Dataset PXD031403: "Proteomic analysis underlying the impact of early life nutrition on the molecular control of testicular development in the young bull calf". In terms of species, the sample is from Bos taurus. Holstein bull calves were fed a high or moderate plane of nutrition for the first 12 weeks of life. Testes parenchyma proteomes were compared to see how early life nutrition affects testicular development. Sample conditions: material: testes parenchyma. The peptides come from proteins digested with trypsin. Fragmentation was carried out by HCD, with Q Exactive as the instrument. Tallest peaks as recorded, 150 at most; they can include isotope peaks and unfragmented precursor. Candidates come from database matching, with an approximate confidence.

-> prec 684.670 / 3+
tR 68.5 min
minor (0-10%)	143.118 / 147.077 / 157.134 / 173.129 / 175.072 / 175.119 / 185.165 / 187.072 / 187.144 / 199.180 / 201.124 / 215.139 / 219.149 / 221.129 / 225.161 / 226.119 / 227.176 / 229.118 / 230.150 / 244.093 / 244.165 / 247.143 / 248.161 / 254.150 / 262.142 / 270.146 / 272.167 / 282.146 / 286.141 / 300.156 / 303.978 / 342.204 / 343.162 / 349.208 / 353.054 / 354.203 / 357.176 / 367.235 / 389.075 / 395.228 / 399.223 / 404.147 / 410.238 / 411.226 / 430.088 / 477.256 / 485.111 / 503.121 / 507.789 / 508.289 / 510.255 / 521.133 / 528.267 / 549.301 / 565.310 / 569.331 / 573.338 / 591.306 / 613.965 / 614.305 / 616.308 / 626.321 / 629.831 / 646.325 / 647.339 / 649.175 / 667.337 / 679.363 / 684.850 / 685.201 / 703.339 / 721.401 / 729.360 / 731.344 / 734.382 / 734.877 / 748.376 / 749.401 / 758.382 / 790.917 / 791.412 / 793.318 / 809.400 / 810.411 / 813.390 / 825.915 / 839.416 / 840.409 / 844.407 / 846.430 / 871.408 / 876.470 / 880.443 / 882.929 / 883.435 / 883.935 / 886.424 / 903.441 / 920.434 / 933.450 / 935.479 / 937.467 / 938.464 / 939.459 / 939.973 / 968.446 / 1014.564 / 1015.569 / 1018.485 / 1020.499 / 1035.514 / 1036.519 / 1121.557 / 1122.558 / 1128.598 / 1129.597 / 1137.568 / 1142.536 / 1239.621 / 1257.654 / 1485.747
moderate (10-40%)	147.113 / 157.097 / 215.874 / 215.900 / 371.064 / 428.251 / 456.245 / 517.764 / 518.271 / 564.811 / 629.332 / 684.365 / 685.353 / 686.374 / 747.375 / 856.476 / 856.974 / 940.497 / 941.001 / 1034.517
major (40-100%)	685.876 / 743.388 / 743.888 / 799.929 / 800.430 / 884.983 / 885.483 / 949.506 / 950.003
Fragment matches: 147.113: y1+ | 262.142: y2+ | 809.400: y7+ | 880.443: y8+ | 937.467: y9+ | 1034.517: y10+ | 517.764: y10++ | 882.929: y16++ | 175.072: b2+ | 871.408: b8+ | 1018.485: b9+ | 920.434: y9-NH3+ | 646.325: y12-H2O++ | 270.146: b3-H2O+ | 147.077: a2+ | 883.435: y16++ isotope | 883.935: y16++ 2nd isotope | 938.464: y9+ isotope | 939.459: y9+ 2nd isotope | 1035.514: y10+ isotope | 1036.519: y10+ 2nd isotope
ID: SSLDDKPQFPGASAEFIDK, 90%
PTMs: none
Elemental formula: C91H138N22O32
Explained intensity: 10%
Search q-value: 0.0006
Protein: 2-oxoisovalerate dehydrogenase subunit alpha, mitochondrial (BCKDHA, P11178)
Protein positions: 56-74
Organism: Bos taurus
Specificity: one end was not made by the enzyme
Order taken from the database: D4-Q8, S13-I17